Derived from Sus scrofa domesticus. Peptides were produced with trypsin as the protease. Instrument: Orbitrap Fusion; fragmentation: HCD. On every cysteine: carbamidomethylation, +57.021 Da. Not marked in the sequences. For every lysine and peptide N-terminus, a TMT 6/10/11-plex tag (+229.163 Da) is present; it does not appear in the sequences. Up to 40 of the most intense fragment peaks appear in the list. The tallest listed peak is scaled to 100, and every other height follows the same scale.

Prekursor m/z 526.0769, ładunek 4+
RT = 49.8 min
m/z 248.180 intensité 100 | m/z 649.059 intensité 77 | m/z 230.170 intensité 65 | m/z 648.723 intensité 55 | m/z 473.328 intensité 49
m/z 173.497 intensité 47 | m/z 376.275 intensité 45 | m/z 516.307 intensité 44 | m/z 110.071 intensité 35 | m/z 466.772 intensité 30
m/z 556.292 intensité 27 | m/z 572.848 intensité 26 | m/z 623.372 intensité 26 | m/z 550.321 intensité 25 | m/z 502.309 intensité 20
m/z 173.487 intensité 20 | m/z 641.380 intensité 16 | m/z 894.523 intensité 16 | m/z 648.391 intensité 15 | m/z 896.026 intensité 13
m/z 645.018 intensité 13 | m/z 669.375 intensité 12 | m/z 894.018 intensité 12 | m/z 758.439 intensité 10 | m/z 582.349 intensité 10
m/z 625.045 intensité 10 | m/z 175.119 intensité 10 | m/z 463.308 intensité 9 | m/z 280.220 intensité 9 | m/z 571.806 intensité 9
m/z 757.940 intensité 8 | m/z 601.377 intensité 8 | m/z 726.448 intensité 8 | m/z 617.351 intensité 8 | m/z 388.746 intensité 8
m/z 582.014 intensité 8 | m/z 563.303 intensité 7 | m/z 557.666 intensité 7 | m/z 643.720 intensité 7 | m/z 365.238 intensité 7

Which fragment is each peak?
230.17: tag ion
376.28: y1
466.77: b5^2
473.33: y2
516.31: b6^2
572.85: b7^2
623.37: b8^2
726.45: y4-NH3
757.94: y12^2
758.44: y12^2 iso1

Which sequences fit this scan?
KGCAGVITLNRPK 0.99

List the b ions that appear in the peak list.
b5, b6, b7 and b8.

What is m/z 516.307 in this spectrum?
The m/z 516.307 peak is b6^2, meaning the first 6 residues (KGCAGV), charge 2+.